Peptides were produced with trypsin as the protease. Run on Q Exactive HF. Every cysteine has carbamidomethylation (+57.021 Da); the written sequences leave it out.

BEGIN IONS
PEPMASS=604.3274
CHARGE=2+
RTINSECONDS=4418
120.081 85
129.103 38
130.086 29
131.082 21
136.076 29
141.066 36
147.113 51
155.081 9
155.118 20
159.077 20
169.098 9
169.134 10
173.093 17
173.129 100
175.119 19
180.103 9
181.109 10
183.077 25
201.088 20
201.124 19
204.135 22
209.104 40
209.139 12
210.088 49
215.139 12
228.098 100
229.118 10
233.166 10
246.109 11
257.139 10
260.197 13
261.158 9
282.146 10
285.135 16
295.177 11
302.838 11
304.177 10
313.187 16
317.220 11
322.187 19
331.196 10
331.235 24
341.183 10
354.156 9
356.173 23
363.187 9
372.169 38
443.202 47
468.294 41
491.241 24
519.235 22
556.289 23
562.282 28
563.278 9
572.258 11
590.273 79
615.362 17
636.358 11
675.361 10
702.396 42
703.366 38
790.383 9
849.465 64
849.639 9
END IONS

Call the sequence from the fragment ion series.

Neutral precursor mass: 1206.640 Da, from m/z 604.3274 at charge 2+.

Series: y; read from: C-terminus; start: water plus a proton (19.018):
y1 147.113: +128.095 = K
y2 260.197: +113.084 = L/I
y3 331.235: +71.038 = A
y4 468.294: +137.059 = H
y5 615.362: +147.068 = F
y6 702.396: +87.034 = S
y7 849.465: +147.069 = F
How far from the last y ion to MH+? 358.18 = residues not identified by this step

We read the b series from the N-terminus, starting from a proton (1.007):
b2 159.077: +158.070 = a gap (could be A + S, or G + T, in either order)
b3 246.109: +87.032 = S

Joining the ladders at b 246.109 and y 849.465: 113.08 = L/I

So far the sequence reads [gap 158.070]SLFSFHALK, with masses in place of the unread parts. L is written for L/I.

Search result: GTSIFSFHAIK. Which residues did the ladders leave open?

The gap of 158.070 is GT, calculated 158.069.
Its calculated mass is 1206.640 Da, and the precursor gives 1206.640.

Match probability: 0.99
Assigned peaks: 228.10 b3-H2O+; 120.08 F immonium; 849.47 y7+; 147.11 y1+; 443.20 internal SFHA; 702.40 y6+; 468.29 y4+; 372.17 internal SFH; 129.10 y1-H2O+; 141.07 b2-H2O+; 130.09 y1-NH3+; 331.24 y3+; 356.17 internal FHA; 519.24 internal FSFH; 131.08 a2+; 159.08 b2+; 322.19 internal HAI; 615.36 y5+; 260.20 y2+; 246.11 b3+; 341.18 b4-H2O+; 354.16 internal SFH-H2O